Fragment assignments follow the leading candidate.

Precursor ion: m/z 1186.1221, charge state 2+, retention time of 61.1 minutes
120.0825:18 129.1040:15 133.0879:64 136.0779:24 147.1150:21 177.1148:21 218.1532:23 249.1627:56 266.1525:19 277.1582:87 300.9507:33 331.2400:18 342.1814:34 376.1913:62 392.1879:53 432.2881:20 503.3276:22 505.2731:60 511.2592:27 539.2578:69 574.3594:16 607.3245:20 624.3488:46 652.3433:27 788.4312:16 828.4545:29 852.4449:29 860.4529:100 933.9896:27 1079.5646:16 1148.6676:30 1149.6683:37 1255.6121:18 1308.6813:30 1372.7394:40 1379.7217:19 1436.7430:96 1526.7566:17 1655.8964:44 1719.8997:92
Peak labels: F immonium (120.0825) | y1-H2O (129.1040) | Y immonium (136.0779) | y1 (147.1150) | y2 (218.1532) | a2 (249.1627) | b2 (277.1582) | y3 (331.2400) | internal LDF (376.1913) | internal YLD (392.1879) | y4 (432.2881) | y5 (503.3276) | b4 (505.2731) | internal YLDF (539.2578) | y6 (574.3594) | a5 (624.3488) | b5 (652.3433) | y17-CH4SO++ (828.4545) | y8 (852.4449) | y17++ (860.4529) | y18++ (933.9896) | y10 (1079.5646) | y12 (1308.6813) | y14-CH4SO (1372.7394) | y13 (1379.7217) | y14 (1436.7430) | y17-CH4SO (1655.8964) | y17 (1719.8997)
Proposed sequence: IYLDFPSVGATQNIMM[Oxidation]AATLAK
Confidence: low
Runners-up: IYLDFPSVGATQNIM[Oxidation]MAATLAK (low)
Same sequence; the site is what is uncertain.

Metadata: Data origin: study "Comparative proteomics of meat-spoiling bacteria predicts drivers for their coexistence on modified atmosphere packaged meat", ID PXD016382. Recorded for this sample: material: bacterial cells; medium: meat simulation medium; time: exponential growth phase. Enzyme: trypsin. Instrument = Q Exactive HF-X; fragmentation = HCD.